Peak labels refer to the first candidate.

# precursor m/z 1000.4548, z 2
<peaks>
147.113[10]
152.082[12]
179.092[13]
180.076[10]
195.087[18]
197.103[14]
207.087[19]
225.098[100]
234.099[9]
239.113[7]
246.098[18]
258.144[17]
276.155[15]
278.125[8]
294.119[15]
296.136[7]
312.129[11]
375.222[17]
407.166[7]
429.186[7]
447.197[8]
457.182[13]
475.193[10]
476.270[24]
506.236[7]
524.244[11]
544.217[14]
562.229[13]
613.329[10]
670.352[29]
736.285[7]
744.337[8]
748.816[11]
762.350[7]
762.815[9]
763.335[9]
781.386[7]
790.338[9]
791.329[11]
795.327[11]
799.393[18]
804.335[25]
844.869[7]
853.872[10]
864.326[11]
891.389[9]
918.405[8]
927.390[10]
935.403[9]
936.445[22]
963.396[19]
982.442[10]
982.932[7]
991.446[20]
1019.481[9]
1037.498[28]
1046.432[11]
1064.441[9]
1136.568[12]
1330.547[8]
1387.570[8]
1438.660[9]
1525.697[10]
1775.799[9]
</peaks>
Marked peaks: b2 at 225.098; y6 at 670.352; y9 at 1037.498; b14-H2O++ at 804.335; y4 at 476.270; y8 at 936.445; p-H2O++ at 991.446; b2-H2O at 207.087; b8 at 963.396; int. GH at 195.087; y7 at 799.393; y2-H2O at 258.144; y3 at 375.222; b3-H2O at 294.119; y2 at 276.155; a2 at 197.103; b5-H2O at 544.217; b5 at 562.229; b4-H2O at 457.182; y10 at 1136.568; b3 at 312.129; b7 at 864.326; b9-H2O at 1046.432; b16++ at 927.390; b4 at 475.193; b15-H2O++ at 853.872; y13 at 1525.697; y1 at 147.113; y5 at 613.329; b13++ at 762.815; y15 at 1775.799; b9 at 1064.441; a8 at 935.403; y9-H2O at 1019.481; y12 at 1438.660; b12 at 1387.570; int. GHT-H2O at 278.125; a4 at 447.197; b11 at 1330.547; int. TH at 239.113; y7-H2O at 781.386; int. GHT at 296.136
Match: HSSYSC[+71.0371]QVTHEGHTVEK (moderate)

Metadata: The protease here was trypsin. Which instrument and fragmentation? Q Exactive and HCD.